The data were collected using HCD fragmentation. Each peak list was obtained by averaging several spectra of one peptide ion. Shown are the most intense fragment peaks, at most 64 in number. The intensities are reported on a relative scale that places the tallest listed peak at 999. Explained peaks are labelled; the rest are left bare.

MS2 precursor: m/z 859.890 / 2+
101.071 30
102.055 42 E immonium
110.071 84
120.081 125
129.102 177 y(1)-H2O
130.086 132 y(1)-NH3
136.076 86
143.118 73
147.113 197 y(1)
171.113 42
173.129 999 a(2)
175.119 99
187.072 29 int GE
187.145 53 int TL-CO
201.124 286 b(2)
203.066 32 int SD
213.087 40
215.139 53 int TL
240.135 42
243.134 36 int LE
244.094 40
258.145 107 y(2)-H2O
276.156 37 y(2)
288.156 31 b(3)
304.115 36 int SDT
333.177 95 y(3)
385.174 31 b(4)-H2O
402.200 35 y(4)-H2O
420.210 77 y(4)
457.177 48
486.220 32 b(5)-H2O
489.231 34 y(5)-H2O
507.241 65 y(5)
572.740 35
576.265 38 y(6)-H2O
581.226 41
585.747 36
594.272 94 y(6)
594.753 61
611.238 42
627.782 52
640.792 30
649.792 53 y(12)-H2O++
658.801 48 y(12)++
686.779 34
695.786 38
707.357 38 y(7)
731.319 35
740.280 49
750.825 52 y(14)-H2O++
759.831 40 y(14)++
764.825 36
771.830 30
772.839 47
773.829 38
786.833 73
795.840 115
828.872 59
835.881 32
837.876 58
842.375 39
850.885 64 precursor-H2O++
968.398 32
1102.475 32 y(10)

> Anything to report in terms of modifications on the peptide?
Yep: a potassium ion in place of a proton on E8.

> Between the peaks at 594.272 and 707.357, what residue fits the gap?
The difference is 113.085, which corresponds to leucine or isoleucine (L/I), residue mass 113.084.

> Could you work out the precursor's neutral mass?
Using (m/z − 1.00728) × 2, the mass is 1717.765 Da.

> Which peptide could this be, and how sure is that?
SLSDTLEEVLSSSGEK plus a potassium ion in place of a proton (+37.956 Da), site not determined, very high

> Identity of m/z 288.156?
m/z 288.156 represents b(3), namely the first 3 residues (SLS), charge 1+.

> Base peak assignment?
The peak at m/z 173.129 is assigned to a(2), which represents the first 2 residues (SL), charge 1+, minus CO.